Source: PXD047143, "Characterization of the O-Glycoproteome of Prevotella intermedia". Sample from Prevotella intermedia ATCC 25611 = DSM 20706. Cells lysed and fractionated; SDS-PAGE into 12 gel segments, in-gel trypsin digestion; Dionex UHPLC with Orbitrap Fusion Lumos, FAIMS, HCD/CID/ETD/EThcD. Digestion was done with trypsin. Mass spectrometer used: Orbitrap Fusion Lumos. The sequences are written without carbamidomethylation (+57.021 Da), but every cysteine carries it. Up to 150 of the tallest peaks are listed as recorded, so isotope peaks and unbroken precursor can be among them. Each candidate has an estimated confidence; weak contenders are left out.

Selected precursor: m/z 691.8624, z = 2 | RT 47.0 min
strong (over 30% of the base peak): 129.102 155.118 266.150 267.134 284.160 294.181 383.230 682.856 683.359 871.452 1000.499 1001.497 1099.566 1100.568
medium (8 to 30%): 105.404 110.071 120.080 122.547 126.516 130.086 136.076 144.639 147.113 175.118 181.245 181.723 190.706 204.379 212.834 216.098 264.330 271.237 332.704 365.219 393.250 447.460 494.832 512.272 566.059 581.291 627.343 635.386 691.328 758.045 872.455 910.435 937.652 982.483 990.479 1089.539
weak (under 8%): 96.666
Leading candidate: (+26)-EKVESYLDVFK
Conf.: 0.90
Mods: an acetaldehyde adduct on the N-terminus
Backbone bonds with an ion: 6 of 10
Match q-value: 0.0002
Species: Prevotella intermedia
Precursor neutral mass: 1381.710 Da
Order taken from the database: E1-K2, S5-D8
Peaks accounted for: {"120.080": "Imm-F", "129.102": "y1-H2O", "130.086": "y1-NH3", "136.076": "Imm-Y", "147.113": "y1", "266.150": "b2-H2O", "267.134": "b2-NH3", "284.160": "b2", "294.181": "y2", "365.219": "b3-H2O", "383.230": "b3", "393.250": "y3", "512.272": "b4", "581.291": "b5-H2O", "682.856": "precursor-H2O++", "683.359": "precursor-H2O++ 13C", "871.452": "y7", "872.455": "y7 13C", "982.483": "y8-H2O", "990.479": "b8", "1000.499": "y8", "1001.497": "y8 13C", "1089.539": "b9", "1099.566": "y9", "1100.568": "y9 13C"}